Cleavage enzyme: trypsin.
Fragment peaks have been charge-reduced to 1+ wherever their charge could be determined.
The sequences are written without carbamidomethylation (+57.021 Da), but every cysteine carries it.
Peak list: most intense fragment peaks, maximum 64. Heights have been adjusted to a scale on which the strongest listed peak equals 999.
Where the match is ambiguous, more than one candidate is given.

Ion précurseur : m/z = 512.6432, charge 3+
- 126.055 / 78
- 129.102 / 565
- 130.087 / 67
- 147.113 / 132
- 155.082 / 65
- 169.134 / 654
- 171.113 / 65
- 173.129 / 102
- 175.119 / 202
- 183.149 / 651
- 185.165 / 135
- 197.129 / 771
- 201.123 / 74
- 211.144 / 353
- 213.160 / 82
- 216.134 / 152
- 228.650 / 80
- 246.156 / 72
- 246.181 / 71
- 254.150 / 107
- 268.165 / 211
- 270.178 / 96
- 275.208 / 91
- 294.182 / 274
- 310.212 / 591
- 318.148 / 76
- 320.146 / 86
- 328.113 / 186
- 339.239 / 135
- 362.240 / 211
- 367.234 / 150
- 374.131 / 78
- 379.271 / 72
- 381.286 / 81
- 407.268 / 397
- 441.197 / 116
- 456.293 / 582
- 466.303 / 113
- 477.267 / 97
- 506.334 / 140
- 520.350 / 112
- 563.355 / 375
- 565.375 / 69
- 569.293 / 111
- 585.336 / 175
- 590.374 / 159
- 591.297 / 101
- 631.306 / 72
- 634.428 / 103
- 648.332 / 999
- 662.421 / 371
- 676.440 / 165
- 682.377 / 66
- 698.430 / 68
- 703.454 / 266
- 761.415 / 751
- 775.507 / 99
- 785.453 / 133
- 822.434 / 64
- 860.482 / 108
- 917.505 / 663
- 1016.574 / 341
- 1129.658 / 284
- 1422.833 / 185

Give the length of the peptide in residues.
Residue count: 15.

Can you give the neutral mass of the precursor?
The m/z less the proton mass (1.00728), all multiplied by 3, is 1534.908 Da.

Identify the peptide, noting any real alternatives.
LPPVLVGVLGNDSKK (very high)

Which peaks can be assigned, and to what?
y1 147.113
y2 275.208
y3 362.240
y4 477.267
y6 648.332
y7 761.415
y8 860.482
y9 917.505
y10 1016.574
y11 1129.658
y14 1422.833
b2 211.144
b4 407.268
b5 520.350
b7 676.440
b8 775.507
y1-H2O 129.102
y1-NH3 130.087
y6-NH3 631.306
a2 183.149
a4 379.271
internal PV-CO 169.134
internal LG 171.113
internal VL-CO 185.165
internal PV 197.129
internal VL 213.160
internal SK 216.134
internal PPV 294.182
internal PVL 310.212
internal GNDS 374.131
internal PVLVG 466.303
internal PPVLV 506.334
internal PPVLVG 563.355
internal PVLVGV 565.375

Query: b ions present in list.
b2, b4, b5, b7 and b8.

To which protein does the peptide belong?
Cytosolic non-specific dipeptidase (LOC118262426, A0A9R0CUJ2, Spodoptera frugiperda), residues 126 to 140; it is shared, with other genes numbering 1.

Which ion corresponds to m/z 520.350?
Peak m/z 520.350 -> b5: the first 5 residues (LPPVL), charge 1+.

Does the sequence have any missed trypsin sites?
n = 1; after K14.